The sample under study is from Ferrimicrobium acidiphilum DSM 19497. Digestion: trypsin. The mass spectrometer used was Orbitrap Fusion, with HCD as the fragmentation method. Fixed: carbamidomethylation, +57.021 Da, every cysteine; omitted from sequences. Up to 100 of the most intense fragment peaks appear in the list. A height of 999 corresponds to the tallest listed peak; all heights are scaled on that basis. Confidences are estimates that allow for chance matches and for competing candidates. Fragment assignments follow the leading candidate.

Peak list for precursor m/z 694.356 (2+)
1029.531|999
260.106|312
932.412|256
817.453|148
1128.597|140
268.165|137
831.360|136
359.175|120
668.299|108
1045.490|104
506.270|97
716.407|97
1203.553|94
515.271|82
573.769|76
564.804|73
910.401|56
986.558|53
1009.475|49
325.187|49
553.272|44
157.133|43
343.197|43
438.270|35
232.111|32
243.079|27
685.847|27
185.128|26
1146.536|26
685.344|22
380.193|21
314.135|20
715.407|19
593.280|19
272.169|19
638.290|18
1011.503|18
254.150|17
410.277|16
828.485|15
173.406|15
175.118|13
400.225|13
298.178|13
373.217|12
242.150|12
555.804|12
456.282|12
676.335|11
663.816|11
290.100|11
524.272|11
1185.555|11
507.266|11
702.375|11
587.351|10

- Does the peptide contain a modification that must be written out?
  No.

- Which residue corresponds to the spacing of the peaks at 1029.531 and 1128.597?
  Gap of 99.066 observed, consistent with residue mass 99.068 for valine (V).

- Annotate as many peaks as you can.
  175.118 -> y1, 232.111 -> a2, 260.106 -> b2, 314.135 -> internal-PDT, 359.175 -> b3, 400.225 -> y7-18^2, 506.270 -> y4, 515.271 -> y9^2, 524.272 -> internal-PDTPI, 555.804 -> y10-18^2, 564.804 -> y10^2, 685.344 -> p-18^2, 685.847 -> p-17^2, 716.407 -> y6, 817.453 -> y7, 1029.531 -> y9, 1128.597 -> y10

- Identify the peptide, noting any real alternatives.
  VCVPDTPIPYAR
Est. probability: 99%